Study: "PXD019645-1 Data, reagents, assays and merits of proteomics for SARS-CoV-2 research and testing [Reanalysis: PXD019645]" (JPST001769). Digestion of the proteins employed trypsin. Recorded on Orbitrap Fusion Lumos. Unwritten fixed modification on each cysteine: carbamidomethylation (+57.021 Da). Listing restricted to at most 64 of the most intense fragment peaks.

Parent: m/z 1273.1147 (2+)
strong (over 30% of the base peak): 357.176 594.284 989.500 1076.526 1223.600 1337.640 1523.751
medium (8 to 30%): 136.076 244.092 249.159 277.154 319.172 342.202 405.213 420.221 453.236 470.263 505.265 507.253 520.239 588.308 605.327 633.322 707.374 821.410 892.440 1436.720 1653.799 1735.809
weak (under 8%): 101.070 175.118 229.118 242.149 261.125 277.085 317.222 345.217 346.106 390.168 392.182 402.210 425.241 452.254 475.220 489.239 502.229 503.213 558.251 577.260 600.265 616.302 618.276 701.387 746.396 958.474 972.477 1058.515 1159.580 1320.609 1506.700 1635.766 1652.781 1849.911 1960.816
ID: YLQDLLM[Oxidation]ESVNFSPANLSSTGSR - 0.99
Modifications: oxidation on M7
Formula: C109H173N29O39S
Calculated monoisotopic mass: 2544.2166 Da
Share of listed intensity explained: 87%
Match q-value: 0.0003
Observed mass: 2544.215 Da
What each peak is: y1 (175.118), y3 (319.172), y4 (420.221), y5 (507.253), y6 (594.284), y7 (707.374), y8 (821.410), y9 (892.440), y10 (989.500), y11 (1076.526), y12 (1223.600), y13 (1337.640), y14 (1436.720), y15 (1523.751), y16 (1652.781), b2 (277.154), b3 (405.213), b4 (520.239), b5 (633.322), b6 (746.396), b14 (1653.799), y4-H2O (402.210), y5-H2O (489.239), y6-NH3 (577.260), y10-NH3 (972.477), y11-H2O (1058.515), y13-NH3 (1320.609), y15-NH3 (1506.700), b4-H2O (502.229), b4-NH3 (503.213), b5-NH3 (616.302), b14-H2O (1635.766), a2 (249.159), a5 (605.327), int. DL (229.118), int. LQ (242.149), int. QD (244.092), int. LM[Oxidation] (261.125), int. M[Oxidation]E (277.085), int. DLL (342.202), int. LQD (357.176), int. LM[Oxidation]E (390.168), int. LQDL (470.263), Imm-Q (101.070), Imm-Y (136.076)